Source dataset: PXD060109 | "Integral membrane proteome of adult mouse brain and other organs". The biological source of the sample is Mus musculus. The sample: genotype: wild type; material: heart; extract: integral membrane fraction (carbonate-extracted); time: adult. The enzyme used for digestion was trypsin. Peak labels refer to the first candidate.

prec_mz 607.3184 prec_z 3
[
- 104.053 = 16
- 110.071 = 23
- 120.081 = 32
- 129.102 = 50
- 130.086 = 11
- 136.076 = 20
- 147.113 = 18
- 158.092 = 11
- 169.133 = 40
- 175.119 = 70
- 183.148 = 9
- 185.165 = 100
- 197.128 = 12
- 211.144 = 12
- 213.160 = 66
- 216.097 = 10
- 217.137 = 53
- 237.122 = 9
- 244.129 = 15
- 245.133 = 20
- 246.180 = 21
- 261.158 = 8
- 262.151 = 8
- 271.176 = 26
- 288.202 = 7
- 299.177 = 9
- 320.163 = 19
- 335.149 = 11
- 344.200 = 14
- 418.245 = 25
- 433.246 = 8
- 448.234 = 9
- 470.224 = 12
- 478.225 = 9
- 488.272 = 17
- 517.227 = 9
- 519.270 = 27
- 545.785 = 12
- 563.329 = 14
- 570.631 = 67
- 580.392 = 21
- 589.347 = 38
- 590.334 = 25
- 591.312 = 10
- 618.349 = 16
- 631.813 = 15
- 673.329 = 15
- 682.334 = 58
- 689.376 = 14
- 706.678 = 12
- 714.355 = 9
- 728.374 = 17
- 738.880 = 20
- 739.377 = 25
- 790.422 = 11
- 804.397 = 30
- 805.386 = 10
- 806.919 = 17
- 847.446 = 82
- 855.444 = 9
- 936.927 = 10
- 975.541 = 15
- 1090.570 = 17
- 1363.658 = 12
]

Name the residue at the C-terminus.
R = arginine.

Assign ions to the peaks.
a2+ = 185.165, y8+ = 847.446, y1+ = 175.119, b2+ = 213.160, y13++ = 682.334, internal IM-CO = 217.137, y15++ = 804.397, y4+ = 519.270, y14++ isotope = 739.377, internal IM = 245.133, y14++ = 738.880, y10+ = 1090.570, y9++ = 488.272, M immonium = 104.053, y12++ = 631.813, y9+ = 975.541, internal N(+0.98)K = 244.129, y13-H2O++ = 673.329, y6+ = 689.376, b3+ = 344.200, y13+ = 1363.658, y10++ = 545.785, y2+ = 335.149, y7+ = 790.422, y1-NH3+ = 158.092, y3+ = 448.234

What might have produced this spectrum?
VIMITGDN(+0.98)KGTAVAIC(+57.02)R
Confidence: firm, 99%
Competing matches: none

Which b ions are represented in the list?
b2 and b3.

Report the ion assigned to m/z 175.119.
m/z 175.119 is assigned as y1+, that is, the last residue (R), charge 1+.

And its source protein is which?
Sarcoplasmic/endoplasmic reticulum calcium ATPase 2 (Atp2a2, O55143), residues 620 to 636.

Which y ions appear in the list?
y1, y2, y3, y4, y6, y7, y8, y9, y10, y12, y13, y14 and y15.